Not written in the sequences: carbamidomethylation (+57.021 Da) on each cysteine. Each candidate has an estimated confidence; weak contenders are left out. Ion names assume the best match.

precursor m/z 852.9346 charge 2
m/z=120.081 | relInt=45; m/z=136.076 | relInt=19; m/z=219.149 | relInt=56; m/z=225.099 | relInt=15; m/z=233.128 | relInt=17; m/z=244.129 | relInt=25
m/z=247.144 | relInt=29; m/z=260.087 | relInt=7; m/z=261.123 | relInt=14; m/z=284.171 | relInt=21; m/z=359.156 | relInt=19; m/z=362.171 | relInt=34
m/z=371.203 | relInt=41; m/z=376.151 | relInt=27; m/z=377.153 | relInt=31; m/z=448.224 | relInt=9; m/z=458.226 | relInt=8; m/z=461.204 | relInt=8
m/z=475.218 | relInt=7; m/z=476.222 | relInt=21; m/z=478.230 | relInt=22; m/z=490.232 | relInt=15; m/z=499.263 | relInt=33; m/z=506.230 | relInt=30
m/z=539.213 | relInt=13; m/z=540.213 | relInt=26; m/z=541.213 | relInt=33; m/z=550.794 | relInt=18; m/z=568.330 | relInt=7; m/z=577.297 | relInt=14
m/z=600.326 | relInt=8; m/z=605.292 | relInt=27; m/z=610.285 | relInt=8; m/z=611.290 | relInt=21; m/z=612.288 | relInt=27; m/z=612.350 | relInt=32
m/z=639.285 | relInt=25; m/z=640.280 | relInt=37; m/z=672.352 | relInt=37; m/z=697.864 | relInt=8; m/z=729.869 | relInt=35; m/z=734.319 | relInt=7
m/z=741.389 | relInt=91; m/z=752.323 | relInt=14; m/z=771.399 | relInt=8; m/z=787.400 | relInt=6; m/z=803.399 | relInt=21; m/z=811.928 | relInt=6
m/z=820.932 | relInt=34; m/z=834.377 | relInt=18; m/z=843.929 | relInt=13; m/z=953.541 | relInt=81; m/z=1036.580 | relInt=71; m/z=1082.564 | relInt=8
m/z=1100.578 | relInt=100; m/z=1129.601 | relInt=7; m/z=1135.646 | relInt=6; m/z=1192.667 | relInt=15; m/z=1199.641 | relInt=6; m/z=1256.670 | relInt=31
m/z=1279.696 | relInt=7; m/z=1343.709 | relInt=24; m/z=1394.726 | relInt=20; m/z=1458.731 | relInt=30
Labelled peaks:
284.171 → y2 +HK
371.203 → y3 +S
499.263 → y4 +Q
612.350 → y5 +L
741.389 → y6 +E
953.541 → y8 +VI
1100.578 → y9 +M[Oxidation]
550.794 → y9++
1199.641 → y10 +V
600.326 → y10++
1256.670 → y11 +G
1343.709 → y12 +S
672.352 → y12++
1458.731 → y13 +D
729.869 → y13++
803.399 → y14++ +F
247.144 → b2 +VF
362.171 → b3 +D
506.230 → b5 +SG
605.292 → b6 +V
752.323 → b7 +M[Oxidation]
1036.580 → y9-CH4SO
1082.564 → y9-H2O
1135.646 → y10-CH4SO
568.330 → y10-CH4SO++
1192.667 → y11-CH4SO
1279.696 → y12-CH4SO
1394.726 → y13-CH4SO
697.864 → y13-CH4SO++
771.399 → y14-CH4SO++
734.319 → b7-H2O
787.400 → b8-CH4SO
219.149 → a2
478.230 → a5
577.297 → a6
820.932 → precursor-CH4SO++
843.929 → precursor-H2O++
225.099 → int. SH
244.129 → int. SGV
260.087 → int. DSG
359.156 → int. DSGV
458.226 → int. ELQS
120.081 → imm. F
Likeliest peptide: VFDSGVM[Oxidation]VIELQSHK [99%]
Modifications: oxidation on M7 | Calculated mass: 1703.8553 Da | Mass error: -0.4 ppm | Explained intensity: 75% | Backbone bonds with an ion: 12 of 14 | Protein: Vacuolar protein-sorting-associated protein 36 (VPS36, Q86VN1) | Location: 305-319 | Species: Homo sapiens

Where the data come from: The sample under study is from Homo sapiens. Cleaved with trypsin. Fragmentation by HCD.